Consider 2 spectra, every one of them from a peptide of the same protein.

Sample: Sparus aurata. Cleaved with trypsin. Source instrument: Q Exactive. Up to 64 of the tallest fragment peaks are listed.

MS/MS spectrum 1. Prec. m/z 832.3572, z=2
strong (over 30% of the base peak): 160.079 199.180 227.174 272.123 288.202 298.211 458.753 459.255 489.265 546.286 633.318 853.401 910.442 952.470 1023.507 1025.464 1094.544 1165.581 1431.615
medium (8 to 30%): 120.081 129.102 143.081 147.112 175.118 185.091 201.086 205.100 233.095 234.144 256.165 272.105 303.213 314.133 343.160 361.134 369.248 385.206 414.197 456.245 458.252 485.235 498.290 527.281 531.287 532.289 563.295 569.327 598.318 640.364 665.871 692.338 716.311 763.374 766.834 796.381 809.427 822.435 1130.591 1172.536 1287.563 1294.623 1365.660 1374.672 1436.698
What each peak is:
120.08: F immonium
129.10: y1-H2O
147.11: y1
205.10: a2
233.10: b2
272.11: b3-H2O
303.21: y2
361.13: int TGSD
563.30: y4
692.34: y5
716.31: y12^2+
763.37: y6
766.83: y13^2+
910.44: y7
1025.46: y8
1172.54: y9
1287.56: y10
1431.62: y12
Likeliest peptide: MTGSDFDFAEMERK (confidence 99%)

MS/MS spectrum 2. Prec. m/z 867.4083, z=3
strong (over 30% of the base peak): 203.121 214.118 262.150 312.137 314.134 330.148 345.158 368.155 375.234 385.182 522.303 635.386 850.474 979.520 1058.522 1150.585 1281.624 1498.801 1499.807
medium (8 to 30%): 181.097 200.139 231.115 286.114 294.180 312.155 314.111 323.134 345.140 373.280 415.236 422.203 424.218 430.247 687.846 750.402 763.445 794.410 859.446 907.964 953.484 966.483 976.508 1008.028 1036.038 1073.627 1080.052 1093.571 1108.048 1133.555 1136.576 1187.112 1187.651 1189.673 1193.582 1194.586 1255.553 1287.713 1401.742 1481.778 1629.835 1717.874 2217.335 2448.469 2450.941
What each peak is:
203.12: a2
231.12: b2
262.15: y2
314.13: int PTD
345.14: int SEQ
345.16: b3
375.23: y3
522.30: y4
635.39: y5
763.45: y6
850.47: y7
979.52: y8
1093.57: y9
1133.56: y10-NH3
1150.59: y10
1281.62: y11
Likeliest peptide: MVNISEQFGPTDMGNESQIFISR (confidence 99%)

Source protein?
Rab GDP dissociation inhibitor (GDI2, A0A671WL85).

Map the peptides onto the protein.
MVNISEQFGPTDMGNESQIFISR (377-399), MTGSDFDFAEMERK (421-434).

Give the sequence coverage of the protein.
The covered part amounts to 37 of 447 residues (8%).